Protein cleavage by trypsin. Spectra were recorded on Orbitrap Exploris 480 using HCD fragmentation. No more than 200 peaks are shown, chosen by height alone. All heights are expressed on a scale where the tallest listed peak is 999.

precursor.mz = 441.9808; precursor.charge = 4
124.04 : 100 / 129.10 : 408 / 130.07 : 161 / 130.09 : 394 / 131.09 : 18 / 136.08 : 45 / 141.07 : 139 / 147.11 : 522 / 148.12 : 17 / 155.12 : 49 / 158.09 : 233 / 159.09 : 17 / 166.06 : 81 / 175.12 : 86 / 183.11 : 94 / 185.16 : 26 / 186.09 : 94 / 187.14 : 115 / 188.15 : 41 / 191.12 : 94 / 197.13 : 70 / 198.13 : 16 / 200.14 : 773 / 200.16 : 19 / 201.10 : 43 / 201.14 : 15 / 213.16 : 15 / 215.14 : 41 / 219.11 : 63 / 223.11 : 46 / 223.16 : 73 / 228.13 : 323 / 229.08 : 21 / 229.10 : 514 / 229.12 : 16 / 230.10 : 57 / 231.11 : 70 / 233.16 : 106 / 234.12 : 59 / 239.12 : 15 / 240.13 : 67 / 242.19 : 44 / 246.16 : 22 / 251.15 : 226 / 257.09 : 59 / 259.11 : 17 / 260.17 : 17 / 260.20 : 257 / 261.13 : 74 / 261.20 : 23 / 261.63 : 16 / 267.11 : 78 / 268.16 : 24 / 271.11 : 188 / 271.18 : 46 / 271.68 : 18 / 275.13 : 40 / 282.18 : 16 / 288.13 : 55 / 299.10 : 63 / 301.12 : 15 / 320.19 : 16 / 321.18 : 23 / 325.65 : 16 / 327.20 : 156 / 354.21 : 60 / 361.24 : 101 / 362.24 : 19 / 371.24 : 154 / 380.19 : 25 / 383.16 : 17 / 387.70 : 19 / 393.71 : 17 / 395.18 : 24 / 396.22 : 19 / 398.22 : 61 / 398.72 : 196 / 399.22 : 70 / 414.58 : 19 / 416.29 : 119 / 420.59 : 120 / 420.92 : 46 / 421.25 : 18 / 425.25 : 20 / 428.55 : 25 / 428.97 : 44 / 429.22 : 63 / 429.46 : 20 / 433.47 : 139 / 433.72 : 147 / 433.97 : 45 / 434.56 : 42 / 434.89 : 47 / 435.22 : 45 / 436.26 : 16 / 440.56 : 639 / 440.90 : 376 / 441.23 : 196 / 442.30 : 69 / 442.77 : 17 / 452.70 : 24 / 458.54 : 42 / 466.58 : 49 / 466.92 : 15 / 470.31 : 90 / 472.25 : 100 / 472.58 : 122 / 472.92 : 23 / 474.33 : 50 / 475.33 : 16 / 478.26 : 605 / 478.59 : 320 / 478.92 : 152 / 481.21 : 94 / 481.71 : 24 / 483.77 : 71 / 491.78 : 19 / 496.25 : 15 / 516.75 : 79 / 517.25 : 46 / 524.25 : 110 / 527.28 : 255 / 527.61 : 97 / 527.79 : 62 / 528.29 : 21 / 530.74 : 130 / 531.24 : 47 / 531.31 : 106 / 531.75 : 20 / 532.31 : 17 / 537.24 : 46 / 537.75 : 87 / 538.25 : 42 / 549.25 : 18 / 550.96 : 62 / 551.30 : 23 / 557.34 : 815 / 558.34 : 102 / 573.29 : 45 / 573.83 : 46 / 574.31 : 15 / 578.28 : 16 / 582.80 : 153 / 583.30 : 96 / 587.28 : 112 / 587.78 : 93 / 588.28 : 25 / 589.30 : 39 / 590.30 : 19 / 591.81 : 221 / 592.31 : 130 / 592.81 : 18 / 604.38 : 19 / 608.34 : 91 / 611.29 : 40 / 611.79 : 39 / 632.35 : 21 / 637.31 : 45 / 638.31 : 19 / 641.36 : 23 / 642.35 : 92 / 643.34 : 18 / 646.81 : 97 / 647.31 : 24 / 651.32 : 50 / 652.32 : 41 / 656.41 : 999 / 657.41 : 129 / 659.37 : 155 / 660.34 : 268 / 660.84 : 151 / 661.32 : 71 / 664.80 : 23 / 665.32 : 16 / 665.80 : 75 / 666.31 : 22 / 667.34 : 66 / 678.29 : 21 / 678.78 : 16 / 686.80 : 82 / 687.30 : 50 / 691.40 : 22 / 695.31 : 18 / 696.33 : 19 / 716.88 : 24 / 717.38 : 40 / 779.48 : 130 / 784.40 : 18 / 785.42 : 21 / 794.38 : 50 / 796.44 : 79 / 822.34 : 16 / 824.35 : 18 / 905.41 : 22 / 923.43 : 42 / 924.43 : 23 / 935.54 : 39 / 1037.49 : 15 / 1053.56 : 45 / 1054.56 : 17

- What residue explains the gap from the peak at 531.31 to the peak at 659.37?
  A gap of 128.06 fits glutamine (Q), residue mass 128.06.

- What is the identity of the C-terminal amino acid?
  K = lysine.

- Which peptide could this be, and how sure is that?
  NAFLHESGIHQDGVLK
Estimated probability: 99%
Competing matches: none

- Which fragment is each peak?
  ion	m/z
y1-H2O	129.10
y1-NH3	130.09
y1-NH3 isotope	131.09
y1	147.11
y1 isotope	148.12
a2	158.09
b2	186.09
y2-H2O	242.19
y2	260.20
y2 isotope	261.20
int. QDG	301.12
y6-H2O++	321.18
int. LHE	380.19
int. FLH	398.22
y7++	398.72
y7++ isotope	399.22
y4	416.29
b4-NH3	429.22
y13+++	478.26
y13+++ isotope	478.59
y13+++ 2nd isotope	478.92
y9++	483.77
y10++	527.28
y10++ isotope	527.79
y10++ 2nd isotope	528.29
y5	531.31
y5 isotope	532.31
y15+++	550.96
y11-H2O++	582.80
y11-H2O++ isotope	583.30
y11++	591.81
y11++ isotope	592.31
y11++ 2nd isotope	592.81
y6-H2O	641.36
y6-NH3	642.35
y6	659.37
y12++	660.34
y12++ isotope	660.84
b12-H2O++	666.31
b6-NH3	695.31
y13++	716.88
y13++ isotope	717.38
y7	796.44
y10	1053.56
Likely co-fragmented peptide: NLVSVPVR/2 at m/z 442.27, with y1 175.12, b2 228.13, b3 327.20, y3 371.24, y4 470.31, y5 557.34, y6 656.41